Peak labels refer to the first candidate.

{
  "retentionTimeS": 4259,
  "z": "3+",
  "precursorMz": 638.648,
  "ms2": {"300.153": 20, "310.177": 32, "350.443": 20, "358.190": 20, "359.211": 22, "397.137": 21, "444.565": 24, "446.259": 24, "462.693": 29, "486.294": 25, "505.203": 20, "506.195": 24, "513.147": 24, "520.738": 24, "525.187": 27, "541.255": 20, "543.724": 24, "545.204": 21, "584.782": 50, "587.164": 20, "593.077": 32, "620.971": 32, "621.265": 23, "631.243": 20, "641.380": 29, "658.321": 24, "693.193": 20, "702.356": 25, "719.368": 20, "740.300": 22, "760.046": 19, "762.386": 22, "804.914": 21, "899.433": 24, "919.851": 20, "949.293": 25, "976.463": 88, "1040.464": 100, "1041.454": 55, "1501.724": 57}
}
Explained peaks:
310.177 → y2
1040.464 → y8
520.738 → y8^2+
584.782 → y9^2+
658.321 → y10^2+
1501.724 → y11
300.153 → b3
976.463 → y8-CH4SO
Match: EIGLWFKPEEM[Oxidation]VEYK (prob. 90%)
Modified residues: oxidation on M11
Elemental formula: C90H132N18O26S
Backbone bonds with an ion: 6 of 14

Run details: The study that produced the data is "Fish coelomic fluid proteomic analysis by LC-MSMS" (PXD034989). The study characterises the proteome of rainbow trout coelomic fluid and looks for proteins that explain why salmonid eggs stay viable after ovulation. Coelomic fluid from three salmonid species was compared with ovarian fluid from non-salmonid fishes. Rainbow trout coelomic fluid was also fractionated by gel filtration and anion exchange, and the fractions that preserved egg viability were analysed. Peptides were generated by digestion with trypsin. Measurements were performed with timsTOF Pro as the instrument.